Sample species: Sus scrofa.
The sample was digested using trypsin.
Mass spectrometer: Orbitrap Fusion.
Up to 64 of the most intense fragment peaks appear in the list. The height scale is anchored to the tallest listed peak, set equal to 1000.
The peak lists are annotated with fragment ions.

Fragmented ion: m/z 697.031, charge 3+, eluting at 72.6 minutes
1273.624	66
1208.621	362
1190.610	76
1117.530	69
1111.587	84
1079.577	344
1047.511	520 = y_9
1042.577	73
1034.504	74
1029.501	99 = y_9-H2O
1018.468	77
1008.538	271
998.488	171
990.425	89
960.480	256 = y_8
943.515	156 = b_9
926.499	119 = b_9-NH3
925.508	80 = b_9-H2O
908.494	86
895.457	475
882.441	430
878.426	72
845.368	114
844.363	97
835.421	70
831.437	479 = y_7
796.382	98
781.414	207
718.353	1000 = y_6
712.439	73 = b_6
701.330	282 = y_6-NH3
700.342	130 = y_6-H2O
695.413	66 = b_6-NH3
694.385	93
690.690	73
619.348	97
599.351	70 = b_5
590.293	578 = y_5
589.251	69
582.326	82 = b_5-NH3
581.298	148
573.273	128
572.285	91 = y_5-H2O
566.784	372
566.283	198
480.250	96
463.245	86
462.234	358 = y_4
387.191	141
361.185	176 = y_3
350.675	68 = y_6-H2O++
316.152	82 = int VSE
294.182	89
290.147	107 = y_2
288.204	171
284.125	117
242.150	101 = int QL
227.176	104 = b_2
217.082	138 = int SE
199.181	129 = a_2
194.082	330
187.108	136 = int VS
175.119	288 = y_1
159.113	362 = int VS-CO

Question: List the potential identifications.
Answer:
1. LLSR(cit)QLSSGVSEIQQTADR - 0.95

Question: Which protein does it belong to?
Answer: Heat shock protein beta-1 (HSPB1, Q5S1U1), residues 78 to 96 (shared; other genes: 12).

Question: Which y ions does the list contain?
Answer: y1, y2, y3, y4, y5, y6, y7, y8 and y9.